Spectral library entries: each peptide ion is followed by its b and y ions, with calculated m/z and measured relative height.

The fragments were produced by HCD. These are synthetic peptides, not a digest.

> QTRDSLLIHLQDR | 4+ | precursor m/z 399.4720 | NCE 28
334.677,100(y5²⁺) 531.289,73(y4) 668.347,52(y5) 447.761,45(y7²⁺) 391.219,38(y6²⁺)
418.204,33(y3) 175.119,18(y1) 489.607,15(y12³⁺) 781.432,9(y6) 504.303,7(y8²⁺)
290.146,5(y2) 266.148,4(y4²⁺) 547.819,4(y9²⁺) 298.843,3(y7³⁺) 386.215,2(b3)
701.358,2(b6) 894.516,2(y7) 474.256,1(b12³⁺) 605.333,1(y10²⁺)

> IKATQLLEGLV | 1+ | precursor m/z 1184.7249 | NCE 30
655.414,100(b6) 1067.646,91(b10) 768.498,81(b7) 897.540,75(b8) 954.562,60(b9)
542.330,48(b5) 242.186,14(b2)

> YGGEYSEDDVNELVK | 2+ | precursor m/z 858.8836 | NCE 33
1147.548,100(y10) 278.114,73(b3) 221.092,57(b2) 407.156,53(b4) 1310.611,49(y11)
931.473,44(y8) 1060.516,38(y9) 147.113,36(y1) 602.351,36(y5) 816.446,28(y7)
246.181,26(y2) 701.419,24(y6) 359.265,22(y3) 488.308,18(y4) 1553.697,9(y14)
1496.675,8(y13) 570.219,4(b5) 1016.348,4(b9)

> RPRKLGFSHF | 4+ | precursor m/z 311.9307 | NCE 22
166.086,100(y1) 360.546,95(b9³⁺) 390.177,71(y3) 471.785,71(b8²⁺) 269.682,33(b4²⁺)
354.735,24(b6²⁺) 303.145,19(y2) 537.246,19(y4) 594.267,19(y5) 285.849,14(b7³⁺)
428.269,14(b7²⁺) 236.826,10(b6³⁺) 269.126,10(y4²⁺) 326.224,10(b5²⁺) 544.804,10(y9²⁺)

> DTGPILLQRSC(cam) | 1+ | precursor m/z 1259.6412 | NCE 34
1144.614,100(y10) 597.324,14(b6) 994.568,12(b9) 484.240,10(b5) 710.408,9(b7)
1081.600,7(b10) 663.324,6(y5) 266.081,5(y2) 422.182,5(y3) 550.240,5(y4)
776.408,5(y6) 1043.567,5(y9) 986.545,4(y8) 179.048,3(y1) 371.156,3(b4)
838.467,3(b8)

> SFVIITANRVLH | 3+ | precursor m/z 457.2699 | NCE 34
810.458,100(y7) 235.108,80(b2) 156.077,75(y1) 923.542,50(y8) 462.275,37(y8²⁺)
709.410,33(y6) 405.733,31(y7²⁺) 334.176,16(b3) 518.817,15(y9²⁺) 638.373,14(y5)
269.161,13(y2) 568.351,6(y10²⁺) 355.209,5(y6²⁺) 524.330,3(y4) 1036.626,3(y9)
368.229,2(y3) 447.260,1(b4)

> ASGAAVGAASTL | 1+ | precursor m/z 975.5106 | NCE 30
358.172,100(b5) 585.299,82(b8) 287.135,81(b4) 514.262,49(b7) 656.336,46(b9)
457.241,45(b6) 216.098,18(b3) 519.277,18(y6) 618.346,16(y7) 320.182,12(y3)
233.150,11(y2)

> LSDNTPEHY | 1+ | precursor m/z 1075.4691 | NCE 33
545.235,100(y4) 319.140,77(y2) 894.395,22(b8) 760.326,14(y6) 531.241,12(b5)
448.183,11(y3) 646.283,10(y5) 875.353,5(y7) 962.385,5(y8)

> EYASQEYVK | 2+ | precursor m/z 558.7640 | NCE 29
824.415,100(y7) 753.378,97(y6) 666.346,35(y5) 538.287,33(y4) 147.113,29(y1)
409.245,20(y3) 293.113,18(b2) 246.181,15(y2) 377.193,10(y6²⁺) 412.711,8(y7²⁺)
579.241,7(b5) 987.478,5(y8) 333.676,3(y5²⁺) 494.243,3(y8²⁺) 364.150,2(b3)

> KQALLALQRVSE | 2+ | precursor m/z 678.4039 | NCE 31
1099.647,100(y10) 802.442,80(y7) 915.526,72(y8) 1227.706,44(y11) 1028.610,40(y9)
731.405,36(y6) 441.282,20(b4) 554.366,20(b5) 561.361,20(b10²⁺) 618.321,20(y5)
257.161,16(b2) 328.198,16(b3) 490.262,16(y4) 511.827,16(b9²⁺) 604.877,16(b11²⁺)
625.403,12(b6) 738.487,8(b7) 235.092,4(y2)

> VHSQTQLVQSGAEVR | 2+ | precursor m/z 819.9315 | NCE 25
1402.729,100(y13) 237.135,74(b2) 770.397,55(y14²⁺) 746.379,31(y7) 845.448,28(y8)
1187.638,24(y11) 893.484,21(b8) 958.532,20(y9) 794.416,19(b7) 1315.696,19(y12)
1086.590,17(y10) 618.321,16(y6) 324.167,14(b3) 274.187,11(y2) 681.331,11(b6)
1021.543,11(b9) 452.225,9(b4) 553.273,9(b5) 1365.676,8(b13) 531.289,7(y5)
175.119,6(y1) 403.230,5(y3) 1108.575,5(b10) 1464.744,5(b14) 701.868,4(y13²⁺)
1236.633,3(b12) 474.267,1(y4)

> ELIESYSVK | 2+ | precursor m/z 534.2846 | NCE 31
712.351,100(y6) 825.435,65(y7) 583.309,55(y5) 243.134,36(b2) 333.213,17(y3)
147.113,10(y1) 496.277,10(y4) 246.181,8(y2) 413.221,7(y7²⁺) 938.519,3(y8)
356.218,2(b3)